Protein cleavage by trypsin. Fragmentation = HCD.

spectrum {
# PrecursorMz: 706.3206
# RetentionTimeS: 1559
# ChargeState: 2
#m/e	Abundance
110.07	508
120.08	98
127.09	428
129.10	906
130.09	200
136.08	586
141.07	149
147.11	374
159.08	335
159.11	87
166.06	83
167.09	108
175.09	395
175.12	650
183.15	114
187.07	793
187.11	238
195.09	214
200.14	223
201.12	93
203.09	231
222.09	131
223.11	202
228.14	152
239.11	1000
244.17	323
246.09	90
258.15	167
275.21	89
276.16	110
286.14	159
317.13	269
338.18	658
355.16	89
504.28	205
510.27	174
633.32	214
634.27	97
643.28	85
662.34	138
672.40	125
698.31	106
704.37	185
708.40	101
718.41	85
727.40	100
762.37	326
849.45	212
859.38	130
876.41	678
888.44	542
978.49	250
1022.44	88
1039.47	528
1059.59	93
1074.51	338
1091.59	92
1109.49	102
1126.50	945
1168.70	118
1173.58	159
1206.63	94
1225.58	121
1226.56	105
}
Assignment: GEVSYNEETLDR
Estimated probability: 0.99
Theoretical neutral mass: 1410.6263 Da
Explained intensity: 36%
Observed mass: 1410.627 Da
Assigned peaks: 136.08 [imm(Y)] | 159.08 [a2] | 175.12 [y1] | 187.07 [b2] | 258.15 [a3] | 286.14 [b3] | 355.16 [b4-H2O] | 504.28 [y4] | 633.32 [y5] | 762.37 [y6] | 859.38 [y7-NH3] | 876.41 [y7] | 1022.44 [y8-NH3] | 1039.47 [y8] | 1126.50 [y9] | 1225.58 [y10]